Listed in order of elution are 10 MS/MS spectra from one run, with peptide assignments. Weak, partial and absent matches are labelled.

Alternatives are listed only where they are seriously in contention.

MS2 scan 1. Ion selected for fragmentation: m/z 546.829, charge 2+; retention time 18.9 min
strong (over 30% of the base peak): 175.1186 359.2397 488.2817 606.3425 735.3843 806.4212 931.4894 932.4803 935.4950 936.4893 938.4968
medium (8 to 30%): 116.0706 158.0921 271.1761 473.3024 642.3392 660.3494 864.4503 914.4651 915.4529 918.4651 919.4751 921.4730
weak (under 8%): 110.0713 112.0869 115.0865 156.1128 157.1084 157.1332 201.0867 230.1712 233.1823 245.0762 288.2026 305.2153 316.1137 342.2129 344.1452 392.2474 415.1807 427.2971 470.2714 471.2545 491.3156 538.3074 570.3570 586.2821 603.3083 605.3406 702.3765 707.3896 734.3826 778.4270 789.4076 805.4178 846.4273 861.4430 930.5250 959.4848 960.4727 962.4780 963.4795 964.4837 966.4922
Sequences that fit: none found

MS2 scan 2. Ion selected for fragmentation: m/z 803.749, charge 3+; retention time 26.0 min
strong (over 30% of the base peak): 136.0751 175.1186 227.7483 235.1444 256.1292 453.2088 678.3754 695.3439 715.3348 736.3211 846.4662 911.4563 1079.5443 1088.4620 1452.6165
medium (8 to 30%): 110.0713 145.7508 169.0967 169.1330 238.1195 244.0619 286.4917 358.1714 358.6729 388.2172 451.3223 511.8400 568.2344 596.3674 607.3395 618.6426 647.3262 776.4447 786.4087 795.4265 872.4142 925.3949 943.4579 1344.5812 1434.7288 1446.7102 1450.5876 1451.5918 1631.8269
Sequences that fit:
1. (+304.21)-SSGAAPAPASASAPAPVPGGEAER (very likely)
Bond coverage: 7 of 23
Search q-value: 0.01
Matched peaks: 175.1186: y1+, 238.1195: internal-PAS-H2O, 256.1292: internal-PAS, 358.1714: y7++, 607.3395: b4+, 678.3754: b5+, 715.3348: y7+, 846.4662: b7+, 911.4563: y9+, 1079.5443: y11+
Further peaks fit a co-eluting peptide: (+304.21)-YTMGDAPDYDR (2+), giving 453.2088: y3+, 568.2344: y4+, 736.3211: y6+, 872.4142: b5+

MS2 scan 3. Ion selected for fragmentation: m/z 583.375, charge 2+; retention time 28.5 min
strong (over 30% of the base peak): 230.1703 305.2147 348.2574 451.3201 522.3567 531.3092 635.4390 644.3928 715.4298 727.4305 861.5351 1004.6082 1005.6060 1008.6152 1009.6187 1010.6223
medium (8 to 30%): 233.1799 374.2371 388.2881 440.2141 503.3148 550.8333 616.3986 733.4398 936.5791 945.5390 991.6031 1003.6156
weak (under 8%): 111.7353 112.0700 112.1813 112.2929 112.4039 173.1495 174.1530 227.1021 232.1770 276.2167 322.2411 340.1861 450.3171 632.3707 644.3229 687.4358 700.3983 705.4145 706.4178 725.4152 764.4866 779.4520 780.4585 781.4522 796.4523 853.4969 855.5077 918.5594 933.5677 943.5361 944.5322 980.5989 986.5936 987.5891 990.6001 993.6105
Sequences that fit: unknown

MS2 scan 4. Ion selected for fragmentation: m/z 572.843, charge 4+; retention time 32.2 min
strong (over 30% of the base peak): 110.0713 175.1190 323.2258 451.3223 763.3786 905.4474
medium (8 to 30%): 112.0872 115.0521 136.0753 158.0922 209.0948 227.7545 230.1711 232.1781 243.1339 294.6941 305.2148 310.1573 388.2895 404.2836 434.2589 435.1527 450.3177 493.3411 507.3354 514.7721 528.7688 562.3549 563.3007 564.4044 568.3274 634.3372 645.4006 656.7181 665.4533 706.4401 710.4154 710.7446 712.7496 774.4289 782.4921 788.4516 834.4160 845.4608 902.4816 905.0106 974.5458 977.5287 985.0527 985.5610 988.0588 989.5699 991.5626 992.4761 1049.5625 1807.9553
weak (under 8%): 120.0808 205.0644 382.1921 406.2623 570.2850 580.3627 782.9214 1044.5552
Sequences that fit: no confident match

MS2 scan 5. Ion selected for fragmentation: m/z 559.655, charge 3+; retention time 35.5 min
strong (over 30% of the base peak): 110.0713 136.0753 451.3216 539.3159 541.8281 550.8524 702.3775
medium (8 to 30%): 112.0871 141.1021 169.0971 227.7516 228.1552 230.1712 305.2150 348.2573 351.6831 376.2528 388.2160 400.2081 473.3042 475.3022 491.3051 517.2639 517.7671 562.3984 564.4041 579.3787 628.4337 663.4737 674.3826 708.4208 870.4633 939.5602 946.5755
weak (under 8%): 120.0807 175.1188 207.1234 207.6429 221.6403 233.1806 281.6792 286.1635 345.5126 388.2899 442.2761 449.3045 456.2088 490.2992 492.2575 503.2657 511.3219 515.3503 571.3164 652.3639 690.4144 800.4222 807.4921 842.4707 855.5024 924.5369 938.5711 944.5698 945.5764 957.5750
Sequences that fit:
1. (+304.21)-AYYPAVEQK(+304.21) (very likely)
Bond coverage: 7 of 8
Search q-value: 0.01
Matched peaks: 136.0753: imm. Y, 281.6792: y2-NH3++, 305.2150: tag ion, 348.2573: a1+, 376.2528: b1+, 451.3216: y1+, 511.3219: a2+, 539.3159: b2+, 579.3787: y2+, 674.3826: a3+, 690.4144: y3-H2O+, 702.3775: b3+, 708.4208: y3+, 807.4921: y4+, 842.4707: a5+, 870.4633: b5+, 957.5750: y6-H2O+

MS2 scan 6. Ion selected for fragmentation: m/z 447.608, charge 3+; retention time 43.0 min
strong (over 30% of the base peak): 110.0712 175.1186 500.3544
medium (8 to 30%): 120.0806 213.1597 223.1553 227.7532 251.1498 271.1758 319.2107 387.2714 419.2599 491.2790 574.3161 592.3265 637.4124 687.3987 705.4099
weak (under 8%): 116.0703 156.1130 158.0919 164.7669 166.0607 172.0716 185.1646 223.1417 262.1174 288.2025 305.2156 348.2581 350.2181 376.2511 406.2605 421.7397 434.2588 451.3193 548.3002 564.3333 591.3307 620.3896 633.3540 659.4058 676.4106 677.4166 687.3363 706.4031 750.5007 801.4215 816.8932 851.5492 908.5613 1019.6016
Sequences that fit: no reliable match

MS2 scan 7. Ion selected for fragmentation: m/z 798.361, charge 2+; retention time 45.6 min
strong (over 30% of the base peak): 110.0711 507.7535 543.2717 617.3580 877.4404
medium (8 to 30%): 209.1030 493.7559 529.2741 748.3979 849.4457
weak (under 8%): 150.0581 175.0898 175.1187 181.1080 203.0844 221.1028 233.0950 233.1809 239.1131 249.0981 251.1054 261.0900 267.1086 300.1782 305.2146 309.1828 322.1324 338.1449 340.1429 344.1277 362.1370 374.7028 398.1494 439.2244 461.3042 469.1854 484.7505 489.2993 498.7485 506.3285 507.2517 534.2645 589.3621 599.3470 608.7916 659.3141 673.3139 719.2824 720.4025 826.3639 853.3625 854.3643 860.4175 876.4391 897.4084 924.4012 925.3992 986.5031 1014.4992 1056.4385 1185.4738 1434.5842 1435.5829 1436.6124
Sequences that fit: none found

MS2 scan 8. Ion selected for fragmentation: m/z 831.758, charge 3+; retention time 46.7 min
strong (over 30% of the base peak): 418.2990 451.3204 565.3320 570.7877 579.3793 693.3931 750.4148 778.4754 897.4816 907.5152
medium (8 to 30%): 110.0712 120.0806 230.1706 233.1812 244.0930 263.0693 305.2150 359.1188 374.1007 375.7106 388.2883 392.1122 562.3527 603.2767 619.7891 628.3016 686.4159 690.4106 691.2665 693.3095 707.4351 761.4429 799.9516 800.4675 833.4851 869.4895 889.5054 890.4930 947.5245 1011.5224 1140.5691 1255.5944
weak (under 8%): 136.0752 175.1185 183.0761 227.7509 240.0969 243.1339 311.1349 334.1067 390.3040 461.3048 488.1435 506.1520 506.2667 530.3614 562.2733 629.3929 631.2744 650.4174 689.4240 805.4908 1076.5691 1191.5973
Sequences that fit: no confident match

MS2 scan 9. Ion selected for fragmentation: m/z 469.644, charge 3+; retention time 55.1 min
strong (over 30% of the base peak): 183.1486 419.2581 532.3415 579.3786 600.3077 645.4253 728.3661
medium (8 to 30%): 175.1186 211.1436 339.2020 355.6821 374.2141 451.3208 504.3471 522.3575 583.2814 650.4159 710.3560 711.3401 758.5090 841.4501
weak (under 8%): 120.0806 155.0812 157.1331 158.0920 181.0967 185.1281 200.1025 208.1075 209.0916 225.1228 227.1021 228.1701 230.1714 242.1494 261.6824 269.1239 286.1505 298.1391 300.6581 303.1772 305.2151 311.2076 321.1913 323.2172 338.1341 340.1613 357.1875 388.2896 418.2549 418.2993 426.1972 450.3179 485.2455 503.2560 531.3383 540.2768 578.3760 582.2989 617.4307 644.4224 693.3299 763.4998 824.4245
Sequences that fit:
1. (+304.21)-NLLITPK(+304.21) (toss-up)
2. (+304.21)-INLTPLK(+304.21) (long shot)
The evidence is split between these peptides.
Matched peaks for the leading candidate: 305.2151: tag ion, 419.2581: b1+, 451.3208: y1+, 504.3471: a2+, 532.3415: b2+, 617.4307: a3+, 645.4253: b3+, 758.5090: b4+

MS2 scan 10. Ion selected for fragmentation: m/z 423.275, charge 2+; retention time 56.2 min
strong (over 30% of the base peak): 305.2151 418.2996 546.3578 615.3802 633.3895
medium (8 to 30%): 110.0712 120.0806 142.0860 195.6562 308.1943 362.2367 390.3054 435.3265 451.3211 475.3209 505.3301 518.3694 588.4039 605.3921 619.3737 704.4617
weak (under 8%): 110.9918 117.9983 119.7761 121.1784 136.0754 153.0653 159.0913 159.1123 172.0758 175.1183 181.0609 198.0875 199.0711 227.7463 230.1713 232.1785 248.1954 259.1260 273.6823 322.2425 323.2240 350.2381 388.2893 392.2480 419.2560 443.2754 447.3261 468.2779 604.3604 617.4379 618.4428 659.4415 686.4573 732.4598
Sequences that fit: unassigned

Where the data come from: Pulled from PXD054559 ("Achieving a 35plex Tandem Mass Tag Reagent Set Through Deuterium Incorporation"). The origin of the sample is Homo sapiens. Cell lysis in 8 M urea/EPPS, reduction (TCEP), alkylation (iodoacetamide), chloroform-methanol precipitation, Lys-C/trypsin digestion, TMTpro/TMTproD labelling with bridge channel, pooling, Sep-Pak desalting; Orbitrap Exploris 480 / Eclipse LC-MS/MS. Cleaved with trypsin. Fragmentation = HCD.